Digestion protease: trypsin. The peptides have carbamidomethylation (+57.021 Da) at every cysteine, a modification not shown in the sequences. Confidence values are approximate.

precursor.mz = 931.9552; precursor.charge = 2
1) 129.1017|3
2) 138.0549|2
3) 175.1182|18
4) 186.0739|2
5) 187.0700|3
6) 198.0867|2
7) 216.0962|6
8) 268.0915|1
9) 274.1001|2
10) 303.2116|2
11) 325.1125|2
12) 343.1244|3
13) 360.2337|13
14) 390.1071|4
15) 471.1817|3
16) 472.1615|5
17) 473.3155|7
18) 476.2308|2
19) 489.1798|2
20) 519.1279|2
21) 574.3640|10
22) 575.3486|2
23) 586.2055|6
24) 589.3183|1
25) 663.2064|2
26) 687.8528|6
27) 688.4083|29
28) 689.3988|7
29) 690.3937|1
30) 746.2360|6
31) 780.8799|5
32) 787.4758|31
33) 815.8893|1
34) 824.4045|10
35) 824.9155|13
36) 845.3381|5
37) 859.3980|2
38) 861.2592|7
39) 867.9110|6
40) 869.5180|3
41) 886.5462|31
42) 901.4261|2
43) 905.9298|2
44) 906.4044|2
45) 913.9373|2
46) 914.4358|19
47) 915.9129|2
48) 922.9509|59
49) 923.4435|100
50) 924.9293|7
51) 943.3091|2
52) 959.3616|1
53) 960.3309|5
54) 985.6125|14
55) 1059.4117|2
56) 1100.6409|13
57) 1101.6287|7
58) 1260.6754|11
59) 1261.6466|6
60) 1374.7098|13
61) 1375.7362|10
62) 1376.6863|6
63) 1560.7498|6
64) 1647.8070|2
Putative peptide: QSSGENCDVVVNTLGKR (very strong)
Mods: only the fixed ones
Mass error: +0.3 ppm
Bond coverage: 15 of 16
Protein: Polymeric immunoglobulin receptor (PIGR, P01833)
Location: 273-289
Protein's organism: Homo sapiens
Order taken from the database: G4-E5
Peaks accounted for:
175.12,y1
187.07,int. GE
198.09,b2-H2O
216.10,b2
274.10,int. SGE
303.21,y2
343.12,b4-NH3
360.23,y3
390.11,int. NCD
471.18,b5-H2O
472.16,b5-NH3
473.32,y4
574.36,y5
586.21,b6-NH3
687.85,y12^2
688.41,y6
746.24,b7-NH3
780.88,y14^2
787.48,y7
815.89,y15-NH3^2
824.40,y15^2
859.40,y16-NH3^2
861.26,b8-NH3
867.91,y16^2
869.52,y8-NH3
886.55,y8
922.95,parent-H2O^2
923.44,parent-NH3^2
959.36,b9-H2O
960.33,b9-NH3
985.61,y9
1059.41,b10-NH3
1100.64,y10
1260.68,y11
1374.71,y12
1560.75,y14
1647.81,y15